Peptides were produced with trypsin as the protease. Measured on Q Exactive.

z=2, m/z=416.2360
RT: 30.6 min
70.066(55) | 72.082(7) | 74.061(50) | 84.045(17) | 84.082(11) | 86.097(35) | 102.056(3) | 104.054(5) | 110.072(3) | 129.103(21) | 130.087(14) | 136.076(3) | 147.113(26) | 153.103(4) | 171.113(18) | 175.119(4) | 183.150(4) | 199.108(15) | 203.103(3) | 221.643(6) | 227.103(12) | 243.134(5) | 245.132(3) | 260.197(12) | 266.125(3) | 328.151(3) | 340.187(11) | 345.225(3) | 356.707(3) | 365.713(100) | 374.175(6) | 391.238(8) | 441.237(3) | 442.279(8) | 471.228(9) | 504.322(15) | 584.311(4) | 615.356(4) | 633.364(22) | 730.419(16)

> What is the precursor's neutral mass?
830.457 Da, obtained as 2 × (m/z − 1.00728).

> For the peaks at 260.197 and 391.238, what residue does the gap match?
A gap of 131.041 fits methionine (M), residue mass 131.040.

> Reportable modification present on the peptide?
The answer is no.

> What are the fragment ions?
147.11 y1 +K, 260.20 y2 +L, 391.24 y3 +M, 504.32 y4 +L, 633.36 y5 +E, 730.42 y6 +P, 365.71 y6^2, 199.11 b2 +TP, 328.15 b3 +E, 441.24 b4 +L, 129.10 y1-H2O, 130.09 y1-NH3, 615.36 y5-H2O, 356.71 y6-H2O^2, 74.06 a1, 171.11 a2, 227.10 internal PE, 243.13 internal EL, 245.13 internal LM, 340.19 internal PEL, 374.18 internal ELM, 471.23 internal PELM, 584.31 internal PELML, 70.07 Imm-P, 84.05 Imm-E-H2O, 84.08 Imm-K-NH3, 86.10 Imm-L/I, 102.06 Imm-E, 104.05 Imm-M

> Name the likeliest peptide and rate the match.
#1 TPELMLK (almost certain, 99%)